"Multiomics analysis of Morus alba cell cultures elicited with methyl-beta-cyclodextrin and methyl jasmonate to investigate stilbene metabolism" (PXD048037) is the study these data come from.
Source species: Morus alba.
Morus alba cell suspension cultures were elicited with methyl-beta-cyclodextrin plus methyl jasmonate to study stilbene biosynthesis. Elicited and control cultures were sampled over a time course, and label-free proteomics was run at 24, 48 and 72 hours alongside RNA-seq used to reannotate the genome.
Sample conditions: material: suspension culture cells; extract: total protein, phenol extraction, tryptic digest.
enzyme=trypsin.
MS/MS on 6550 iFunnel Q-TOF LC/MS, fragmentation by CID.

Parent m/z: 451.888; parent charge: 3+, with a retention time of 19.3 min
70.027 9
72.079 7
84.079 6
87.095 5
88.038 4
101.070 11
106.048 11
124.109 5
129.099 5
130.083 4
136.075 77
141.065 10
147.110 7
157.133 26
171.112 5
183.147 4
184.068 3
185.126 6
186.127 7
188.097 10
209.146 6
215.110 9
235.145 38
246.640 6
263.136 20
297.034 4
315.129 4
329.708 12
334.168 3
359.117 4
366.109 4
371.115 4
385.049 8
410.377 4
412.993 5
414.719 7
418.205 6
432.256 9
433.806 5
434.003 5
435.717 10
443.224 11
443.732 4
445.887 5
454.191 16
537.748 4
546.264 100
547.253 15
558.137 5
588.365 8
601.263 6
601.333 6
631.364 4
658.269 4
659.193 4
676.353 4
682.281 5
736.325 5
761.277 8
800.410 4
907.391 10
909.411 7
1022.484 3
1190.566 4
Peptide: YVAIGNEDC(cam)GKK
How sure: high, 90%
PTMs: carbamidomethylation on C9 | Formula: C57H92N16O20S | Calculated monoisotopic mass: 1352.6395 Da | Explained intensity: 56% | Bond coverage: 6 of 11 | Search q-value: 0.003 | Order not shown by the fragments: G5-N6, E7-K11
Peak assignments:
147.110	y1+
736.325	y6+
907.391	y8+
454.191	y8++
546.264	y10++
1190.566	y11+
263.136	b2+
334.168	b3+
129.099	y1-H2O+
130.083	y1-NH3+
537.748	y10-NH3++
235.145	a2+
445.887	prec-H2O+++
157.133	int(AI-CO)
171.112	int(VA)
185.126	int(AI)
359.117	int(NED)
72.079	V immonium
84.079	K-NH3 immonium
88.038	D immonium
136.075	Y immonium